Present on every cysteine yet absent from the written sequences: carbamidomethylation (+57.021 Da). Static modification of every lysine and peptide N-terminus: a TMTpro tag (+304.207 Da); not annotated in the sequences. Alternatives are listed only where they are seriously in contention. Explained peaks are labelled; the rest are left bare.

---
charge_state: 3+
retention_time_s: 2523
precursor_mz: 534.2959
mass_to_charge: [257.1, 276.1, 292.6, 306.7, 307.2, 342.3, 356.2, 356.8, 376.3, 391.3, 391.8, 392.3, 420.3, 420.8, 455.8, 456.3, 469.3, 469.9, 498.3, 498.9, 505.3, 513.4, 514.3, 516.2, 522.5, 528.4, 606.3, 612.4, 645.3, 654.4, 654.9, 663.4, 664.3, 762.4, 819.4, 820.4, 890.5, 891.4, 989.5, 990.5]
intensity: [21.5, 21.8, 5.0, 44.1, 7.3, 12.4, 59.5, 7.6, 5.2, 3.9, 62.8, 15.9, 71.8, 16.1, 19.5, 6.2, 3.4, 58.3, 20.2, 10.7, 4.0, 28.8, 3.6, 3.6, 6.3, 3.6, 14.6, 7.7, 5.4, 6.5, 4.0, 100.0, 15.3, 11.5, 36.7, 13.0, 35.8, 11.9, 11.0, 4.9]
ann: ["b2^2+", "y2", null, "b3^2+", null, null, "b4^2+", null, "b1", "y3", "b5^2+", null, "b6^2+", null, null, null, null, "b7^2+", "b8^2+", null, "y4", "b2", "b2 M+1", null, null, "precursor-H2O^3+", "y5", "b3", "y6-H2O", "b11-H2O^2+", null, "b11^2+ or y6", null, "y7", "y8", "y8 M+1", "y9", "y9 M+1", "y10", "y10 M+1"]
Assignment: AHVVAGVGTNDTR, near certain
Modifications: only the fixed ones
Calculated mass: 1599.8654 Da
Error: +0.3 ppm
Explained intensity: 83%
Bond coverage: 11 of 12
Protein match: 4-hydroxy-tetrahydrodipicolinate synthase (dapA, A0A291QGG1)
Location: 80-92
Taxon: Streptomyces formicae
Residues the ladder does not order: T12-R13

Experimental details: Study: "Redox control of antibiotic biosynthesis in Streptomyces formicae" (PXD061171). Taxonomy: Streptomyces formicae. Conditions of this sample: material: whole-cell biomass; medium: SFM agar; time: 5 days growth. Digestion enzyme: trypsin. Mass spectrometer: Orbitrap Eclipse. Fragmentation method: CID. Expect fragment mass errors of up to 0.5 m/z.